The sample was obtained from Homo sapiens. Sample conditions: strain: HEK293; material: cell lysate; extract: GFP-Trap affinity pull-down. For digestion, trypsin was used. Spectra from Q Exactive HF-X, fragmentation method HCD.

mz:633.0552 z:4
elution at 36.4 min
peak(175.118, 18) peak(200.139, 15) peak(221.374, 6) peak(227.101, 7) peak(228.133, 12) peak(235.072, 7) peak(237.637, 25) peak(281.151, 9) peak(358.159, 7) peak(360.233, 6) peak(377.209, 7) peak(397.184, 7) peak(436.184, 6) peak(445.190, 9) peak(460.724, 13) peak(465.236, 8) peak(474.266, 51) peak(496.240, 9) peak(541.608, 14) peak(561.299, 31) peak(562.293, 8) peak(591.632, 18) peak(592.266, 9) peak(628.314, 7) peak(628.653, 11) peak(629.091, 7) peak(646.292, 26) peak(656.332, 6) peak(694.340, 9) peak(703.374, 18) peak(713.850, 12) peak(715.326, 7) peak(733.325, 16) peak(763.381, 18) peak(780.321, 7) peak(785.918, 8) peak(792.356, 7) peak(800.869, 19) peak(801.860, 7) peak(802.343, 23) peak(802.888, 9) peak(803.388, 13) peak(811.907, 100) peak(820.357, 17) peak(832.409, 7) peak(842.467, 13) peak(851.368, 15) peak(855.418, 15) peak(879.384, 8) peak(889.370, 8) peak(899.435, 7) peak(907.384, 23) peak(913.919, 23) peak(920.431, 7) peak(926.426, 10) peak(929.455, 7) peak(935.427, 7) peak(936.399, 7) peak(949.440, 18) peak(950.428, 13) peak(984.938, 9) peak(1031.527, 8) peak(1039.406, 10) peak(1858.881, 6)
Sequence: TRSWDSSSPVDRPEPEAASPTTR
Reliability: 99%
Alternative assignments: none
Modifications: none; Elemental formula: C105H165N33O40; Calculated mass: 2528.1892 Da; Matched intensity: 66%; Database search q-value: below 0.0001; Order not fixed by the main ion series: T1-D5, R12-E14
Peak annotations: y1 (175.118) | y3 (377.209) | y4 (474.266) | y4++ (237.637) | y5 (561.299) | y5++ (281.151) | y7 (703.374) | y8 (832.409) | y9 (929.455) | y9++ (465.236) | y12++ (656.332) | y13++ (713.850) | y14++ (763.381) | y15++ (811.907) | y15+++ (541.608) | y16++ (855.418) | b5 (646.292) | b6 (733.325) | b7 (820.357) | b8 (907.384) | b14++ (800.869) | b16++ (913.919) | b17++ (949.440) | b18++ (984.938) | y15-NH3++ (803.388) | b6-H2O (715.326) | b6-H2O++ (358.159) | b7-H2O (802.343) | b8-H2O (889.370) | b8-H2O++ (445.190) | b14-NH3++ (792.356) | internal PE (227.101)